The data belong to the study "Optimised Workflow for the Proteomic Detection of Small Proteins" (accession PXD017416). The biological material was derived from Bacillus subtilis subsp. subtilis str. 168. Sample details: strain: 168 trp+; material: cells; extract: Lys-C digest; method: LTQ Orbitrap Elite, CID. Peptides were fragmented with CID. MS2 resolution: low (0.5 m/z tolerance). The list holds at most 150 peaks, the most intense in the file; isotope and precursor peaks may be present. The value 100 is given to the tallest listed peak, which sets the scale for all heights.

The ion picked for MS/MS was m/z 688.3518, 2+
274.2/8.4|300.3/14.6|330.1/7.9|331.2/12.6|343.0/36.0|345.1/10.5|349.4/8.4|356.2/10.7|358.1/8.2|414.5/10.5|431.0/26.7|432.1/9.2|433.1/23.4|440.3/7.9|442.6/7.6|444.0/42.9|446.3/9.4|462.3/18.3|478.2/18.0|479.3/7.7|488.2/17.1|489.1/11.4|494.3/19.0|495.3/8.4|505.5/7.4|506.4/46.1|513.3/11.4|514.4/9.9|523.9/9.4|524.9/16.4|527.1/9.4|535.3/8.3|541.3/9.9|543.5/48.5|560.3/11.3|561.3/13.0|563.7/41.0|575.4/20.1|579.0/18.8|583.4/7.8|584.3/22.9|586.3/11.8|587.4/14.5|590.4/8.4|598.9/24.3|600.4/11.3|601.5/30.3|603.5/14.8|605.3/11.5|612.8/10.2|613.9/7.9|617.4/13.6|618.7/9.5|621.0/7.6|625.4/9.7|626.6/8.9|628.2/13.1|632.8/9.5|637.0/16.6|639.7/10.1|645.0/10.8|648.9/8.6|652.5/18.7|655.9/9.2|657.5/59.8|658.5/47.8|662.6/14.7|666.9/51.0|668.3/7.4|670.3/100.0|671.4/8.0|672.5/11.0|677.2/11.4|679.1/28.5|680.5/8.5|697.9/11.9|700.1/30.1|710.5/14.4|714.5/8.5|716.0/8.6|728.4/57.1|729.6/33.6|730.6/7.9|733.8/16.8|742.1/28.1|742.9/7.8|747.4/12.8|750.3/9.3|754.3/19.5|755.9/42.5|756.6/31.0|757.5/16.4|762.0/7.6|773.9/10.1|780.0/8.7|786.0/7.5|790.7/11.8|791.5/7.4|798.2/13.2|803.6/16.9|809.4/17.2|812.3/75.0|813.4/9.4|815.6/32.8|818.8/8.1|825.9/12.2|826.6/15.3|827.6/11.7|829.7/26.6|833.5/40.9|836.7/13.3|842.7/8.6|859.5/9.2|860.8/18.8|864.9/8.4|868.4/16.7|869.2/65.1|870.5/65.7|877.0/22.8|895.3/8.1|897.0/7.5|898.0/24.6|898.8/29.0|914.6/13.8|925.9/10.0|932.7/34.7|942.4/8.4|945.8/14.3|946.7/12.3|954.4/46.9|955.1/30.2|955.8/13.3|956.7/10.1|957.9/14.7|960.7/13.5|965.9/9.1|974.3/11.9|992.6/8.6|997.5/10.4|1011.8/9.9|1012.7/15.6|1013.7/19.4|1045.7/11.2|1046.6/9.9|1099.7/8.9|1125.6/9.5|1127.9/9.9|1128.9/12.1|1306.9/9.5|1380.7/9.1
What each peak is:
331.2 → b3
506.4 → y5
543.5 → b5
833.5 → y8
870.5 → b8
914.6 → y9-H2O
932.7 → y9
1045.7 → y10
First choice: (carb)-TGEIVDVIDTIAS
Confidence: fairly high, 90%
Modified residues: carbamylation on the N-terminus
Elemental formula: C58H98N14O24
Calculated mass: 1374.6878 Da
Precursor error: +0.9 ppm
Explained intensity: 10%
Bond coverage: 4 of 12
Taxon: Bacillus subtilis
Neutral mass: 1374.689 Da
Stretches of unproven order: T1-E3, D6-I8, D9-S13